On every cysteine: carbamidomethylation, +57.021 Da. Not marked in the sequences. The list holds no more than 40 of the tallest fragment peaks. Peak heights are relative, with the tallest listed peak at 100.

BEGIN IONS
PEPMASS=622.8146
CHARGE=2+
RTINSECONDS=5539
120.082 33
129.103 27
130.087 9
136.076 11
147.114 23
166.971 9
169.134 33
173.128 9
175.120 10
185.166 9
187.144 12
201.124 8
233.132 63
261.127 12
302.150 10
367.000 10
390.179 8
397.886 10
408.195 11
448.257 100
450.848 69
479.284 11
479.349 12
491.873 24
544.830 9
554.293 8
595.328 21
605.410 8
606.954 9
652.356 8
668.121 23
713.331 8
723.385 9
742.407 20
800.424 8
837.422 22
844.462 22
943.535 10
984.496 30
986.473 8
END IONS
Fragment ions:
  120.082 immonium F
  129.103 y1-H2O
  130.087 y1-NH3
  147.114 y1
  233.132 a2
  261.127 b2
  302.150 int(FPG)
  390.179 int(FNQ)
  408.195 b3
  448.257 y4
  595.328 y5
  723.385 y6
  837.422 y7
  984.496 y8
Candidate sequences:
- M[+15.9949]LFNQFPGFK (99%)
Mods: oxidation on M1
Calculated monoisotopic mass: 1243.6060 Da
Precursor mass error: +7.0 ppm
Intensity explained: 50%
Backbone bonds with an ion: 6 of 9
Precursor neutral mass: 1243.615 Da

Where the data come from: Material from Homo sapiens was analysed. Sample details: run type: fraction series; strain: HEK293; material: cells; dose: 25 µg peptide; fraction: 06. Fragmentation method: HCD.